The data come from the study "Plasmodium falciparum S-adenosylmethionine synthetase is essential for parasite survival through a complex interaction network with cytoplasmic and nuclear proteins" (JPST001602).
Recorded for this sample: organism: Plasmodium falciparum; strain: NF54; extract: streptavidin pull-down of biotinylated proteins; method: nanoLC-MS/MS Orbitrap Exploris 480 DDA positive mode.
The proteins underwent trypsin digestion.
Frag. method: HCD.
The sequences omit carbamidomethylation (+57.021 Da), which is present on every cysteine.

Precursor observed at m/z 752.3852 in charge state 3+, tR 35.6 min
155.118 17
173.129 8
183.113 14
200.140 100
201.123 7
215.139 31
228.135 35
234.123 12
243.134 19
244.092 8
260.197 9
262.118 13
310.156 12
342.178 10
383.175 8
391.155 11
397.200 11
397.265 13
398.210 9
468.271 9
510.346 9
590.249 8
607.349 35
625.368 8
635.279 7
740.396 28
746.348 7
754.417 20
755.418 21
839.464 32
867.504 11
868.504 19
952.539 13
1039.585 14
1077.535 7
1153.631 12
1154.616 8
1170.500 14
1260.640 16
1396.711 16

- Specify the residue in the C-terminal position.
  Lysine, written K.

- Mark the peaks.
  {"y2 +IK": 260.197, "y4 +IH": 510.346, "y5 +D": 625.368, "y6 +D": 740.396, "y7 +V": 839.464, "y9 +SL": 1039.585, "y10 +N": 1153.631, "y12 +NE": 1396.711, "b2 +NI": 228.135, "b3 +N": 342.178, "b6 +FEQ": 746.348, "a2": 200.140, "int SL-28": 173.129, "int SL-18": 183.113, "int SL": 201.123, "int NF-28": 234.123, "int NE": 244.092, "int NF": 262.118}

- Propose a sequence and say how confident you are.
  NINFEQINENSLVDDIHIK - 0.99

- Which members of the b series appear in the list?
  b2, b3 and b6.